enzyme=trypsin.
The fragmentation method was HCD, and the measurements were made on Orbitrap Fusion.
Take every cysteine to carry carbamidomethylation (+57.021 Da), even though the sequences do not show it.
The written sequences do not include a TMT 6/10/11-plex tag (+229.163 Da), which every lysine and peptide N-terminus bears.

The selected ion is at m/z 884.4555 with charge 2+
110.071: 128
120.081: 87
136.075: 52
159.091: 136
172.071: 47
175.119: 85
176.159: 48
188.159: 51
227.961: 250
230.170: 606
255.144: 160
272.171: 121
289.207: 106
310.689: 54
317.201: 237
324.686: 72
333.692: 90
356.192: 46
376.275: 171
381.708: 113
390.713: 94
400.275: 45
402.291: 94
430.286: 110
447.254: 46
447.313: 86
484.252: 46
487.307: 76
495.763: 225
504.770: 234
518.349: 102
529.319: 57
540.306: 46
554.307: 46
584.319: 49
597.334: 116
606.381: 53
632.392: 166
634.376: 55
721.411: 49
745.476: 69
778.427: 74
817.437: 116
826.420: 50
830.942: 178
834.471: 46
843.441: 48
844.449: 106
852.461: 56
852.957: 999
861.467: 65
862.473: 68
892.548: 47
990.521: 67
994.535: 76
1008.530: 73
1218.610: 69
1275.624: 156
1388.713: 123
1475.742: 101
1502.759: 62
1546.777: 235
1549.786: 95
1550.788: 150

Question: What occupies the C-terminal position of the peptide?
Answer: Residue: arginine (R).

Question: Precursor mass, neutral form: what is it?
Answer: Taking the proton mass 1.00728 off the m/z and then multiplying by 2 gives 1766.896 Da.

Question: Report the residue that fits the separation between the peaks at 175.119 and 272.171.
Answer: The two peaks differ by 97.052; this matches proline (P), residue mass 97.053.

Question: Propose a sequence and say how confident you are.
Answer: {"SLGFSGM(+15.99)WNGLTPR": 0.99}

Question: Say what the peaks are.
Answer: 175.119 = y1 +R | 272.171 = y2 +P | 843.441 = y7 | 317.201 = b1 +S | 430.286 = b2 +L | 487.307 = b3 +G | 634.376 = b4 +F | 721.411 = b5 +S | 778.427 = b6 +G | 255.144 = y2-NH3 | 356.192 = y3-NH3 | 826.420 = y7-NH3 | 861.467 = b7-CH4SO | 1218.610 = b10-CH4SO | 289.207 = a1 | 402.291 = a2 | 606.381 = a4 | 852.461 = precursor-CH4SO^2+ | 120.081 = imm(F) | 159.091 = imm(W) | 230.170 = intact tag | 862.473 = b7-CH4SO iso1

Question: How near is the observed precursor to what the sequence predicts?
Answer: The calculated m/z is 884.4561, so the error is -0.7 ppm.

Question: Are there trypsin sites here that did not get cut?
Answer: Count: 0.